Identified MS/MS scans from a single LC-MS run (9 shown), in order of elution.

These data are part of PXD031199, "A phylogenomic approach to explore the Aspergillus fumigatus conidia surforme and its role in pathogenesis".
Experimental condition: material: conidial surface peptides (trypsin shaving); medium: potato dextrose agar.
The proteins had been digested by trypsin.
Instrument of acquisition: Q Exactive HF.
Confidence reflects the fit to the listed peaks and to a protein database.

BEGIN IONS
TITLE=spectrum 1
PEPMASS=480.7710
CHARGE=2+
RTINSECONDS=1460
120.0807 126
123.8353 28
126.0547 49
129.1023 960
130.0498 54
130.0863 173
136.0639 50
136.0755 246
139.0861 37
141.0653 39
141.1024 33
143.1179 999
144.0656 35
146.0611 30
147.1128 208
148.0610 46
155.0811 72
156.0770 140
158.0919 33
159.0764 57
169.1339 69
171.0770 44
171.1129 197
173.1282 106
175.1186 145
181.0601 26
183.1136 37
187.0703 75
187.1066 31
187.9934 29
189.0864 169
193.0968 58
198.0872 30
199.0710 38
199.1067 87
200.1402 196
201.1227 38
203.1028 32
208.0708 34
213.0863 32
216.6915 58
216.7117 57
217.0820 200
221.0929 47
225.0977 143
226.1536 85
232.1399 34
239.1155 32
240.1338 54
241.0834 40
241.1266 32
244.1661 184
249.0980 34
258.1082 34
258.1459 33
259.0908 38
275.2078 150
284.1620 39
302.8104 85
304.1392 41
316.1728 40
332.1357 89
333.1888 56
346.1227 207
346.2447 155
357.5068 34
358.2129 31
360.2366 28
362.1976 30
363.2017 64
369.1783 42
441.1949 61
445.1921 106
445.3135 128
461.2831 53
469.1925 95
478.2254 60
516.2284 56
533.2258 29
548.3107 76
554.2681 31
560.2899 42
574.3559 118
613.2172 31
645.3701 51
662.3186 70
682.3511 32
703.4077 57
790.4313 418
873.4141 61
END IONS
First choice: GISEEVAKK, probability 99%
Interpreted peaks: y1-18 129.1023, y1-17 130.0863, a2 143.1179, y1 147.1128, b2 171.1129, b3-18 240.1338, b3 258.1459, y2 275.2078, internal SEE 346.1227, y3 346.2447, b4-18 369.1783, internal SEEV 445.1921, y4 445.3135, b5 516.2284, y5 574.3559, y7 790.4313

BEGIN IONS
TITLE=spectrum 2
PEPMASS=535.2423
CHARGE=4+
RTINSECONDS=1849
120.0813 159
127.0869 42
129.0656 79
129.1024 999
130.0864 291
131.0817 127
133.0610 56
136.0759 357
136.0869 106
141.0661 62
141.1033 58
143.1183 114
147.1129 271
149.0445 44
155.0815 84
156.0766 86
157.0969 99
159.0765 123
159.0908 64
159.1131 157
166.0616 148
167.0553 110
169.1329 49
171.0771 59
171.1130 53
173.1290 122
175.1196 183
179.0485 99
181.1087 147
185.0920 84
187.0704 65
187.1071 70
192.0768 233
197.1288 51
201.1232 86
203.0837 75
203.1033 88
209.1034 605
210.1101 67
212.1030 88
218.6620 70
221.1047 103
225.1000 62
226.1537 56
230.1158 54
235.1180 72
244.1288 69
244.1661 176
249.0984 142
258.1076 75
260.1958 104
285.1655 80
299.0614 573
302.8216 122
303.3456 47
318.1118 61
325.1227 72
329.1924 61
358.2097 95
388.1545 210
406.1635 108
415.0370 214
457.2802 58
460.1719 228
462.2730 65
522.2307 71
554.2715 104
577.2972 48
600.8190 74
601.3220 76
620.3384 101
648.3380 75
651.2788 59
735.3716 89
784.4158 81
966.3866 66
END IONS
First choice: AHPSEAHEGEEQTSADAMIK, probability 90%
Interpreted peaks: y1-18 129.1024, y1-17 130.0864, y1 147.1129, a2 181.1087, b2 209.1034, y2 260.1958, y4 462.2730, b5 522.2307, y5 577.2972, y6 648.3380, y7 735.3716

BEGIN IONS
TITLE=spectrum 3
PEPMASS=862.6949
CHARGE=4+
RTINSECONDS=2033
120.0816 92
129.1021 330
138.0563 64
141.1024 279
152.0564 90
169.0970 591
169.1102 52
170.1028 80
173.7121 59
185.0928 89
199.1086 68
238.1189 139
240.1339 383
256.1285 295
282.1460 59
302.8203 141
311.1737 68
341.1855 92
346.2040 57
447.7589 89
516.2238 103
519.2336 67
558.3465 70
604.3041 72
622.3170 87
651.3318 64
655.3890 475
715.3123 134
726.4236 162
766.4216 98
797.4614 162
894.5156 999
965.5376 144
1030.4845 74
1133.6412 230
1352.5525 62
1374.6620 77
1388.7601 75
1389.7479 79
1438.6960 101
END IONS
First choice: M(ox)RPDQAPAKEPSNPPSPAATPASPAAPAAPASRPK, probability 90%
Interpreted peaks: y1-18 129.1021, internal AP-28 141.1024, internal AP 169.0970, internal PS 185.0928, internal TP 199.1086, internal SPA-18 238.1189, internal APA 240.1339, internal SPA 256.1285, internal PPS 282.1460, internal AAPA 311.1737, y11^3 346.2040, y9^2 447.7589, b4 516.2238, y5 558.3465, y6 655.3890, b6 715.3123, y7 726.4236, y8 797.4614, y9 894.5156, y10 965.5376, b20^2 1030.4845, y12 1133.6412, y15 1388.7601, b13 1438.6960

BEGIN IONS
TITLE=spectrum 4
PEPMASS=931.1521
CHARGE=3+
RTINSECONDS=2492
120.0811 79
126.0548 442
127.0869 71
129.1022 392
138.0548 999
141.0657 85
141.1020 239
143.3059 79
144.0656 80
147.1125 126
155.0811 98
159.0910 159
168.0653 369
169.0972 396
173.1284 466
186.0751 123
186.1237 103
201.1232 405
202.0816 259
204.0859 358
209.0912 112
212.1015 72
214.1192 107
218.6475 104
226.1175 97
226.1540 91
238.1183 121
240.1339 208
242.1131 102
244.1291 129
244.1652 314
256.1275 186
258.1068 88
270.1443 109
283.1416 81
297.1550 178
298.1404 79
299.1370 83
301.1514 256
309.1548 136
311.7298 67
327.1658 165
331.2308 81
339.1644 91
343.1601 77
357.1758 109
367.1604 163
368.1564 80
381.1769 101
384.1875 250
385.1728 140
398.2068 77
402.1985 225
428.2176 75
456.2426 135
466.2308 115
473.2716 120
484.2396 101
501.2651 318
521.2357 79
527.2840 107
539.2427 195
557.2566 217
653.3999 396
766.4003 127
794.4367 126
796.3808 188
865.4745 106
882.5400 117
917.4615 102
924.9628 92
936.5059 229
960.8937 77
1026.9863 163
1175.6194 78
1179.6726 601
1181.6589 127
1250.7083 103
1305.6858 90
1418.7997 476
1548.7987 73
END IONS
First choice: SLSNVTSQPASATEPAAPAETKPAVAAPK, probability 90%
Interpreted peaks: y1-18 129.1022, y1 147.1125, a2 173.1284, b2 201.1232, y2-18 226.1540, internal PAS-18 238.1183, internal PAA 240.1339, y2 244.1652, internal PAS 256.1275, b3-18 270.1443, internal SNV-18 283.1416, internal QPA 297.1550, internal EPA 298.1404, internal SNV 301.1514, internal PASA 327.1658, b4-18 384.1875, b4-17 385.1728, b4 402.1985, internal ETKP 456.2426, a5 473.2716, b5-17 484.2396, b5 501.2651, internal PAETK 527.2840, internal PASATE 557.2566, y7 653.3999, y9 882.5400, y12 1179.6726, y13 1250.7083, y15 1418.7997

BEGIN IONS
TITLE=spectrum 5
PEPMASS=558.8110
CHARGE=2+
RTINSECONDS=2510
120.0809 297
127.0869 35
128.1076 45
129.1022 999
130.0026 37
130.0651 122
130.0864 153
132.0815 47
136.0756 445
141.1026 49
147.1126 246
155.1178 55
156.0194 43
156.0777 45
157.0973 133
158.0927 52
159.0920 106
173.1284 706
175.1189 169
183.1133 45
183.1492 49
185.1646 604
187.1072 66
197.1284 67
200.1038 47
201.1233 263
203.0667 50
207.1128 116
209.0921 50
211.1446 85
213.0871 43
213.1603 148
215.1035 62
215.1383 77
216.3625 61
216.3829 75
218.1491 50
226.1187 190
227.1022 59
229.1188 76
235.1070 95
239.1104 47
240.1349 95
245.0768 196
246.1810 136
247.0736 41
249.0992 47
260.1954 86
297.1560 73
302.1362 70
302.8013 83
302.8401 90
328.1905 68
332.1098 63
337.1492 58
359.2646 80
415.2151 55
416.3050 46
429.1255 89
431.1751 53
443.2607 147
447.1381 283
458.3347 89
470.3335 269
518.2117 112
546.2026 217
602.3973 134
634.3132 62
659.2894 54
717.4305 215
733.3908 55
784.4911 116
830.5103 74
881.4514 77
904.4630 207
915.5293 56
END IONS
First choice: VIDESDVIVK, probability 99%
Interpreted peaks: y1-18 129.1022, y1-17 130.0864, y1 147.1126, a2 185.1646, b2 213.1603, y2 246.1810, b3 328.1905, y3 359.2646, y4 458.3347, b6 659.2894, y8 904.4630

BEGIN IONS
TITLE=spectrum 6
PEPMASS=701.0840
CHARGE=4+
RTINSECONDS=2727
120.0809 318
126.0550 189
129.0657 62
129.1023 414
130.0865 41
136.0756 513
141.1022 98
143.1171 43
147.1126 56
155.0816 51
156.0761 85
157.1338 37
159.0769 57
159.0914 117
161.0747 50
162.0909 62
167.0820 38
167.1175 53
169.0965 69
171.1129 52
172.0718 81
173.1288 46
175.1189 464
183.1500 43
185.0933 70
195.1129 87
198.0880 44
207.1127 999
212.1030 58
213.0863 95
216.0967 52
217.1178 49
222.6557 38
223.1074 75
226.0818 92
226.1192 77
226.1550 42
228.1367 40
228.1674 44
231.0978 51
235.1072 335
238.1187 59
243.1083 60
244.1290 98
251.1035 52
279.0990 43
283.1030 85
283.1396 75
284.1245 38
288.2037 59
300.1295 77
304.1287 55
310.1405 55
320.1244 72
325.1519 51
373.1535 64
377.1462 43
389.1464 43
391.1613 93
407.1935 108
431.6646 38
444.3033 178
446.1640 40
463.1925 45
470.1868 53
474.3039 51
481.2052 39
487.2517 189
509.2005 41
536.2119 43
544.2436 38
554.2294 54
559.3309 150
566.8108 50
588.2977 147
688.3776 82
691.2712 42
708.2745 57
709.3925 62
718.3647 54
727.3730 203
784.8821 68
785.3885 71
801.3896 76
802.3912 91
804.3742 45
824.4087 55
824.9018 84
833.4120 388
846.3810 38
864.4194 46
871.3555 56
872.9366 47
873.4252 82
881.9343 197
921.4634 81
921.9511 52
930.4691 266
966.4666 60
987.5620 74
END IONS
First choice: SFSSYGNQAPPPDYASSKVGSDDLRR, probability 90%
Interpreted peaks: imm(F) 120.0809, imm(Y) 136.0756, internal AP-28 141.1022, internal AS 159.0769, internal PP-28 167.1175, internal AP 169.0965, internal GN 172.0718, y1 175.1189, internal PD-28 185.0933, internal PP 195.1129, a2 207.1127, internal PD 213.0863, y3^2 222.6557, internal SY-28 223.1074, internal VGS-18 226.1192, b2 235.1072, internal NQ 243.1083, internal VGS 244.1290, internal SY 251.1035, internal DY 279.0990, internal GNQ 300.1295, b3-18 304.1287, internal PPD 310.1405, b4-18 391.1613, internal PPPD 407.1935, y3 444.3033, internal YGNQ 463.1925, internal PPDYA 544.2436, b5-18 554.2294, y4 559.3309, y10^2 566.8108, y16^3 588.2977, y13-18^2 718.3647, y13^2 727.3730, y14^2 784.8821, y14^2 13C 785.3885, y7-17 801.3896, y15-18^2 824.4087, y15-17^2 824.9018, y15^2 833.4120, b8 871.3555, y16-18^2 872.9366, y16-17^2 873.4252, y16^2 881.9343, y17-18^2 921.4634, y17-17^2 921.9511, y17^2 930.4691

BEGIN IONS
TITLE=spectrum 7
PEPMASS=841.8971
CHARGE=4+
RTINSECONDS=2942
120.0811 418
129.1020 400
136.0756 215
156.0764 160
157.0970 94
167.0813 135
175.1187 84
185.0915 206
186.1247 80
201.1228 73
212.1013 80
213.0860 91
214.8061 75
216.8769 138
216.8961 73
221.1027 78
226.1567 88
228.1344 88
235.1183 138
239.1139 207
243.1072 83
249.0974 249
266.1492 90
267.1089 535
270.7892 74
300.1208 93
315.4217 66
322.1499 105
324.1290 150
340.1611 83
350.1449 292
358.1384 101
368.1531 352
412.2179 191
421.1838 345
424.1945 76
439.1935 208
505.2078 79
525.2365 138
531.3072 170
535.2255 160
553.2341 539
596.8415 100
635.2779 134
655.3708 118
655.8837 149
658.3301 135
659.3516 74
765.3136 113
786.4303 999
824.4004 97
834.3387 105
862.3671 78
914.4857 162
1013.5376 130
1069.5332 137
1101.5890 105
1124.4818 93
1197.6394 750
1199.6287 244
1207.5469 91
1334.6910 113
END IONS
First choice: (ac)-SHTANPDSFDNGKNQDFIHPSVQPSAPMRK, probability 90%
Interpreted peaks: imm(F) 120.0811, y1-18 129.1020, internal PS-28 157.0970, internal PS-18 167.0813, internal PS 185.0915, internal GK 186.1247, internal NP 212.1013, internal PD 213.0860, internal VQ 228.1344, internal HP 235.1183, a2 239.1139, internal NQ 243.1072, b2-18 249.0974, b2 267.1089, internal PDS 300.1208, internal HPS 322.1499, a3 340.1611, b3-18 350.1449, b3 368.1531, internal PSVQ 412.2179, b4-18 421.1838, internal HTAN 424.1945, b4 439.1935, a5 525.2365, y4 531.3072, b5-18 535.2255, b5 553.2341, b7 765.3136, y7 786.4303, b8-18 834.3387, y8 914.4857, b20-17^2 1124.4818, y11 1197.6394, y12 1334.6910

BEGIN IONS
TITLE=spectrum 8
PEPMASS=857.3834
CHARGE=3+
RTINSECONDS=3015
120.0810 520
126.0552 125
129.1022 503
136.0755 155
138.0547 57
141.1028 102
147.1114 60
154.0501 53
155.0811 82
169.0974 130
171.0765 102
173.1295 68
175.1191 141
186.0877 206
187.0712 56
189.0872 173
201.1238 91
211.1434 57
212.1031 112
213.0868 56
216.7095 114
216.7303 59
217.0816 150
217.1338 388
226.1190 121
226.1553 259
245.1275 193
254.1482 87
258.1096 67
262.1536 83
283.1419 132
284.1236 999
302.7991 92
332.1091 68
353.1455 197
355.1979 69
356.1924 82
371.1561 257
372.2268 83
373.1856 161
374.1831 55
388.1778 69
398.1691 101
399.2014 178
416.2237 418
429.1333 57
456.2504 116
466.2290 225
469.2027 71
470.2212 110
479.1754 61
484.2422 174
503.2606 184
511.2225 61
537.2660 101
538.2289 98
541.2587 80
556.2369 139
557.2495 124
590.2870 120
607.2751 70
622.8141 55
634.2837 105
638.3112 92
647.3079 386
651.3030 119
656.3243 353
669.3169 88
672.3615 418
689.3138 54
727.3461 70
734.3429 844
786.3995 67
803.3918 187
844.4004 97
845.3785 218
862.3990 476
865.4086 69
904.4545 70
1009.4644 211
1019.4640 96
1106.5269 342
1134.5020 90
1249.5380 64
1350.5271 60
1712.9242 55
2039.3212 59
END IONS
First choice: SEPKEDSVFTDDNPFQSGSSPGSR, probability 99%
Interpreted peaks: imm(F) 120.0810, y1 175.1191, a2 189.0872, b2 217.0816, y2-17 245.1275, y2 262.1536, internal EDS 332.1091, internal EPK 355.1979, internal PFQ 373.1856, y4-17 399.2014, y4 416.2237, internal PKED 470.2212, internal FTDD 479.1754, internal EPKE 484.2422, y5 503.2606, y6 590.2870, y7 647.3079, internal PKEDSV 656.3243, y8 734.3429, y9-18 844.4004, y9-17 845.3785, y9 862.3990, y10 1009.4644, b9 1019.4640, y11 1106.5269

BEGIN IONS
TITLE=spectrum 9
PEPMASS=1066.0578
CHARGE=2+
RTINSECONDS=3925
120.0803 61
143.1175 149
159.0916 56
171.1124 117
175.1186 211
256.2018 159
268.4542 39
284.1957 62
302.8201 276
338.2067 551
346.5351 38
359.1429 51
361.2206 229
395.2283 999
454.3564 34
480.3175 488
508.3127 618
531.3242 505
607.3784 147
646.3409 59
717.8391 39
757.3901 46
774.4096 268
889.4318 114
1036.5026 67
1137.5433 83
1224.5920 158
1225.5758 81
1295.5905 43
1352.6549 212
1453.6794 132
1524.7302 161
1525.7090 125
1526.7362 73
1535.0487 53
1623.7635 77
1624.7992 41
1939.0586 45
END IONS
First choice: (pyro)-QILGIVATGASTFDQDGISVR, probability 99%
Interpreted peaks: imm(F) 120.0803, internal LG-28 143.1175, internal LG 171.1124, y1 175.1186, internal ILG 284.1957, b3 338.2067, y3 361.2206, b4 395.2283, a5 480.3175, b5 508.3127, y5 531.3242, b6 607.3784, y6 646.3409, y7-17 757.3901, y7 774.4096, y8 889.4318, y9 1036.5026, y10 1137.5433, y11 1224.5920, y13 1352.6549, y14 1453.6794, y15 1524.7302